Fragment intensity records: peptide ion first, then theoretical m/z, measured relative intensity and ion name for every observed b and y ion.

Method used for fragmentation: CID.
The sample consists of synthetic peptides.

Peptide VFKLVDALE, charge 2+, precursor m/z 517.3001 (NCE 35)
148.060  8 = y1
247.144  14 = b2
261.145  18 = y2
332.182  5 = y3
351.713  1 = b6^2
375.239  9 = b3
387.231  6 = b7^2
394.232  3 = y7^2
443.773  26 = b8^2
447.209  56 = y4
467.766  3 = y8^2
488.323  22 = b4
546.277  7 = y5
587.392  79 = b5
659.361  23 = y6
702.419  14 = b6
773.456  30 = b7
787.456  63 = y7
886.540  100 = b8
934.524  6 = y8

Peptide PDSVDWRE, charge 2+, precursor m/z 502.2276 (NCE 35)
148.060  3 = y1
213.087  23 = b2
300.119  13 = b3
304.162  7 = y2
352.672  3 = y5^2
396.188  1 = y6^2
399.187  8 = b4
428.701  21 = b7^2
453.701  8 = y7^2
490.241  100 = y3
514.214  41 = b5
605.268  54 = y4
700.294  2 = b6
704.336  20 = y5
791.368  58 = y6
856.395  4 = b7
906.395  25 = y7

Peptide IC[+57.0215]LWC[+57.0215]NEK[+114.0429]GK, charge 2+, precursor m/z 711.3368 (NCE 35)
204.134  3 = y2
274.122  38 = b2
387.206  30 = b3
446.272  17 = y3
518.237  5 = y7^2
573.285  21 = b4
574.779  19 = y8^2
575.315  20 = y4
609.773  2 = b8^2
638.284  2 = b9^2
654.795  90 = y9^2
689.358  49 = y5
733.316  5 = b5
847.359  5 = b6
849.388  83 = y6
976.402  5 = b7
1035.468  100 = y7
1148.552  82 = y8
1218.539  22 = b8
1275.561  6 = b9

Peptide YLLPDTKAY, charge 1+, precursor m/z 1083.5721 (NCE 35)
381.213  3 = y3
390.239  2 = b3
482.261  17 = y4
597.288  2 = y5
602.318  1 = b5
694.341  78 = y6
703.366  10 = b6
807.425  28 = y7
831.461  17 = b7
902.498  100 = b8
920.509  3 = y8

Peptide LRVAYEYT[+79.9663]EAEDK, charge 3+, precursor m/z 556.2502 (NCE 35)
185.134  2 = b3^2
220.653  1 = b4^2
231.613  1 = y4^2
262.140  26 = y2
270.192  8 = b2
296.135  5 = y5^2
302.184  4 = b5^2
366.706  36 = b6^2
369.261  4 = b3
386.642  9 = y6^2
391.182  37 = y3
440.298  22 = b4
448.237  48 = b7^2
462.219  100 = y4
468.173  84 = y7^2
532.695  25 = y8^2
538.744  49 = b8^2
591.262  30 = y5
603.361  65 = b5
614.226  20 = y9^2
638.784  33 = b10^2
649.745  5 = y10^2
699.279  6 = y11^2
703.305  21 = b11^2
732.404  53 = b6
760.819  36 = b12^2
772.276  35 = y6
777.330  3 = y12^2
895.467  16 = b7
935.339  23 = y7

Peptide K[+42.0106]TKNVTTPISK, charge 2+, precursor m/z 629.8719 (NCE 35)
234.145  30 = y2
272.160  15 = b2
273.168  2 = y5^2
323.692  1 = y6^2
347.229  5 = y3
373.226  4 = y7^2
400.255  11 = b3
408.235  3 = b7^2
430.248  2 = y8^2
444.282  100 = y4
456.761  4 = b8^2
494.295  18 = y9^2
513.303  5 = b9^2
514.298  16 = b4
544.819  16 = y10^2
545.329  27 = y5
556.819  9 = b10^2
613.367  28 = b5
646.377  29 = y6
714.414  16 = b6
745.445  24 = y7
815.462  61 = b7
859.488  51 = y8
912.515  2 = b8
987.583  34 = y9
1025.599  39 = b9
1088.631  8 = y10
1112.631  20 = b10

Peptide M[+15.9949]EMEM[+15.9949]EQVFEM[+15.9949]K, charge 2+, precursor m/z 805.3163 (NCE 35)
277.085  7 = b2
294.148  12 = y2
399.197  2 = y6^2
408.126  3 = b3
423.191  17 = y3
537.168  5 = b4
570.259  100 = y4
601.757  8 = y9^2
667.277  8 = y10^2
669.328  39 = y5
684.204  19 = b5
731.799  10 = y11^2
797.386  41 = y6
813.246  3 = b6
926.429  22 = y7
941.305  10 = b7
1040.373  51 = b8
1073.464  8 = y8
1187.442  32 = b9
1202.507  10 = y9
1316.484  15 = b10
1333.547  10 = y10
1462.590  7 = y11
1463.520  10 = b11

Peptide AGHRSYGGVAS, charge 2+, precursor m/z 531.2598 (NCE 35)
177.087  2 = y2
393.686  10 = b8^2
422.226  2 = b4
443.220  64 = b9^2
467.230  7 = y9^2
478.738  100 = b10^2
495.741  3 = y10^2
509.258  1 = b5
672.321  4 = b6
729.343  2 = b7
786.364  5 = b8
796.395  2 = y8
885.433  10 = b9

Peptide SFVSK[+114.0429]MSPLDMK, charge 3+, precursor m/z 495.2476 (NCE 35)
235.108  21 = b2
278.153  15 = y2
302.162  11 = y5^2
332.177  2 = b5^2
334.176  8 = b3
345.678  6 = y6^2
393.180  3 = y3
397.697  3 = b6^2
411.198  6 = y7^2
421.208  6 = b4
441.213  11 = b7^2
506.264  2 = y4
532.267  5 = y8^2
546.281  2 = b9^2
575.783  18 = y9^2
603.317  44 = y5
625.318  100 = y10^2
663.346  3 = b5
669.315  5 = b11^2
690.349  11 = y6
698.852  1 = y11^2
794.387  4 = b6
821.390  3 = y7
881.419  4 = b7

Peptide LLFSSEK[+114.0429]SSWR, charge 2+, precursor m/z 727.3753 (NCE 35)
227.175  8 = b2
361.198  10 = y2
374.244  6 = b3
389.204  1 = y5^2
448.230  17 = y3
453.725  2 = y6^2
461.276  5 = b4
497.241  10 = y7^2
535.262  43 = y4
540.757  11 = y8^2
547.280  1 = b9^2
548.308  2 = b5
614.291  100 = y9^2
640.320  3 = b10^2
670.833  28 = y10^2
677.350  7 = b6
777.400  25 = y5
906.443  20 = y6
919.488  21 = b7
993.475  27 = y7
1006.520  8 = b8
1080.507  37 = y8
1093.552  6 = b9
1227.575  24 = y9
1279.632  6 = b10

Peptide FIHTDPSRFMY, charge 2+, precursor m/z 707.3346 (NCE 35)
313.122  2 = y2
398.219  24 = b3
399.693  3 = b7^2
460.190  2 = y3
477.743  6 = b8^2
499.266  7 = b4
508.729  4 = y8^2
551.277  25 = b9^2
577.258  96 = y9^2
614.293  49 = b5
616.798  52 = b10^2
633.800  4 = y10^2
800.376  100 = y6
915.403  22 = y7
954.479  5 = b8
1016.451  32 = y8
1101.548  5 = b9
1153.510  7 = y9
1232.588  2 = b10